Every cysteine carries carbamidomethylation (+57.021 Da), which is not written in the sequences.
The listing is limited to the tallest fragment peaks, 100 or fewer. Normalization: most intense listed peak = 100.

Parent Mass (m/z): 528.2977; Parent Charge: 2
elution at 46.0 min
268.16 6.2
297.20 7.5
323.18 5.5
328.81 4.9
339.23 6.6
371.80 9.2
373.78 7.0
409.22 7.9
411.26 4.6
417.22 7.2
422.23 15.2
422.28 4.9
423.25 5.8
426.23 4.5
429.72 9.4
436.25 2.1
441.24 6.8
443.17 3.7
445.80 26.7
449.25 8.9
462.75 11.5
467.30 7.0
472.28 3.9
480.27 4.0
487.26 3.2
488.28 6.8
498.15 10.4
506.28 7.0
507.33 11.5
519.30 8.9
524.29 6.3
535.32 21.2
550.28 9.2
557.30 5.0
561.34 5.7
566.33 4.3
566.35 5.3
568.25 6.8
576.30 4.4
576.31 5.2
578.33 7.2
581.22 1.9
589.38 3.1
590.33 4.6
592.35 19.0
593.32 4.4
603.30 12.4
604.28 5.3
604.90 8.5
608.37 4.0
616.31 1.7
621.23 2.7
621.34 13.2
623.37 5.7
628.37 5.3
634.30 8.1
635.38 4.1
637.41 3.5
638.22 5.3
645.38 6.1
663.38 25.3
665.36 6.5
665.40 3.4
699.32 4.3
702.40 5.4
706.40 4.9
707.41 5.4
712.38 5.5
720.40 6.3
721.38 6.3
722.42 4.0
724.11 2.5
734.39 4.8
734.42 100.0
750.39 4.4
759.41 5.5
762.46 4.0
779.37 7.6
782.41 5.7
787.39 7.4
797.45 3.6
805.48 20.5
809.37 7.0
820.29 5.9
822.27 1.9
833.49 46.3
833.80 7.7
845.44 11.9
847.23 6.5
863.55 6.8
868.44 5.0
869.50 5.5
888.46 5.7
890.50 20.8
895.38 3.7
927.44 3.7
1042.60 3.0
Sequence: LPAGPVGAAVGF, 98%
Modified residues: none | Calculated mass: 1054.5811 Da | Matched intensity: 30% | Bonds covered: 6 of 11 | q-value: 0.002 | Source protein: TonB-dependent outer membrane receptor (CCNA_01155, A0A0H3C8S1) | Protein's organism: Caulobacter vibrioides | Peptide ends: one end was not made by the enzyme
Annotation: 436.25 (b5) | 535.32 (b6) | 663.38 (b8) | 734.42 (b9) | 833.49 (b10) | 890.50 (b11) | 645.38 (b8-H2O) | 507.33 (a6) | 635.38 (a8) | 519.30 (precursor-H2O²⁺)

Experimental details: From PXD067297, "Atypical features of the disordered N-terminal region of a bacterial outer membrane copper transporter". The sample analysed here came from Caulobacter vibrioides NA1000. Experimental condition: strain: NA1000; medium: PYE. The proteins underwent trypsin digestion. Instrument of acquisition: timsTOF Pro.